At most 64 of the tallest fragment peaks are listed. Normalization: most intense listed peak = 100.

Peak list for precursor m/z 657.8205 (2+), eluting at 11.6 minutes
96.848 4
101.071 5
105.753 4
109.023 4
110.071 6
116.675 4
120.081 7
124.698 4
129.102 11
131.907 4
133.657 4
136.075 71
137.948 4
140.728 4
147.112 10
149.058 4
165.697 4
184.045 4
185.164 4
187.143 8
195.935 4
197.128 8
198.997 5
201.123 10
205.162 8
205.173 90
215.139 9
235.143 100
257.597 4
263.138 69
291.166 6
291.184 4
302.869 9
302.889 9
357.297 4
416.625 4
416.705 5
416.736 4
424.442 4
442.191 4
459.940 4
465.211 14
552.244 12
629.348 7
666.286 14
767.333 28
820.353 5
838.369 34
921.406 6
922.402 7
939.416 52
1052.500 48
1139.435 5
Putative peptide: YVITATNSC(+71.04)GSK
Confidence: 90%
Formula: C55H91N15O20S
Precursor error: -1.6 ppm
Intensity explained: 67%
Bonds covered: 9 of 11
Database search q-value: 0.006
Protein's organism: Mus musculus
Measured neutral mass: 1313.626 Da
Assignments: 147.112 is y1 +K | 291.166 is y3 +GS | 465.211 is y4 +C(+71.04) | 552.244 is y5 +S | 666.286 is y6 +N | 767.333 is y7 +T | 838.369 is y8 +A | 939.416 is y9 +T | 1052.500 is y10 +I | 263.138 is b2 +YV | 129.102 is y1-18 | 820.353 is y8-18 | 921.406 is y9-18 | 235.143 is a2 | 187.143 is int IT-28 | 197.128 is int IT-18 | 215.139 is int IT | 136.075 is immonium Y | 922.402 is y9-18 13C

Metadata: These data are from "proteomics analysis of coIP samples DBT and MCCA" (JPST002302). Sampled organism(s): Mus musculus. Proteins were proteolysed with trypsin. The fragmentation method was HCD, and the measurements were made on Q Exactive.